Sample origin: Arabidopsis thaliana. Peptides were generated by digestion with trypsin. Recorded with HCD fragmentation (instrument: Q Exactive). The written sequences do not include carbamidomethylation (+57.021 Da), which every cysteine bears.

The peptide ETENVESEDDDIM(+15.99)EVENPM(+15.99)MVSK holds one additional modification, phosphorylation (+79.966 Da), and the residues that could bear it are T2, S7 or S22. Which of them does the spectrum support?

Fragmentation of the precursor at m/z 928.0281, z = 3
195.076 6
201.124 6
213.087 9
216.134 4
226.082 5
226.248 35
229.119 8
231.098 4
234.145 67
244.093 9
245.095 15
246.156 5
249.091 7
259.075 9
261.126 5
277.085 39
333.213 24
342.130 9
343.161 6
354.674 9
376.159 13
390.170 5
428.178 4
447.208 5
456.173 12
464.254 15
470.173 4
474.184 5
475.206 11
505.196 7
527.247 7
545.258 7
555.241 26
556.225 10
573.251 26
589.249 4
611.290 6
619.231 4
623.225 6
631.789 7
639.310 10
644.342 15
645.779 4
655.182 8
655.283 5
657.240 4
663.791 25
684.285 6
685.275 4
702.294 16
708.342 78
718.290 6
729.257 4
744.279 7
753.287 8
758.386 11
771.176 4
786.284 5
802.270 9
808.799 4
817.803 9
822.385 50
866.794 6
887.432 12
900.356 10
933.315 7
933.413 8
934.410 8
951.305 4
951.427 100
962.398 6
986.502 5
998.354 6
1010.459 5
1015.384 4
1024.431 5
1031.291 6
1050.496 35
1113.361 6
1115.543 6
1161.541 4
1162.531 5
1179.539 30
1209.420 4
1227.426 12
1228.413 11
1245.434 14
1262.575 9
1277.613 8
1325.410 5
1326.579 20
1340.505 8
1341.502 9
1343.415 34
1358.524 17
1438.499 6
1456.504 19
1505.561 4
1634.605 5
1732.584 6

For b4+ at 474.184, b5+ at 573.251 and b6+ at 702.294, S7 gives a match and placement on T2 gives none. When tested against y2+ at 234.145, y6+ at 708.342 and y8+ at 951.427, the placement at S7 holds and the placement at S22 does not. Position of the modification: S7. Written out: ETENVES(+79.97)EDDDIM(+15.99)EVENPM(+15.99)MVSK.

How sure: 0.98
Ions assigned: 201.124: internal VE-CO; 213.087: b2-H2O+; 216.134: y2-H2O+; 226.082: internal EN-H2O; 229.119: internal VE; 231.098: b2+; 234.145: y2+; 244.093: internal EN; 245.095: internal PM(+15.99); 249.091: internal M(+15.99)E-CO; 259.075: internal M(+15.99)E-H2O; 261.126: internal IM(+15.99); 277.085: internal M(+15.99)E; 333.213: y3+; 342.130: b3-H2O+; 343.161: internal ENV; 354.674: y6++; 390.170: internal IM(+15.99)E; 456.173: b4-H2O+; 464.254: y4+; 474.184: b4+; 475.206: internal PM(+15.99)MV; 505.196: internal DIM(+15.99)E; 545.258: a5+; 555.241: b5-H2O+; 556.225: b5-NH3+; 573.251: b5+; 611.290: y5+; 631.789: y11-CH4SO++; 644.342: y6-CH4SO+; 655.283: y11-NH3++; 663.791: y11++; 684.285: b6-H2O+; 702.294: b6+; 708.342: y6+; 758.386: y7-CH4SO+; 822.385: y7+; 887.432: y8-CH4SO+; 900.356: b8-H3PO4+; 933.413: y8-H2O+; 934.410: y8-H2O+ 13C; 951.427: y8+; 986.502: y9-CH4SO+; 1015.384: b9-H3PO4+; 1050.496: y9+; 1113.361: b9+; 1115.543: y10-CH4SO+; 1179.539: y10+; 1245.434: b11-H3PO4+; 1262.575: y11-CH4SO+; 1325.410: b11-H2O+; 1326.579: y11+; 1343.415: b11+; 1358.524: b12-H3PO4+; 1438.499: b12-H2O+; 1456.504: b12+; 1505.561: b13-H3PO4+; 1634.605: b14-H3PO4+; 1732.584: b14+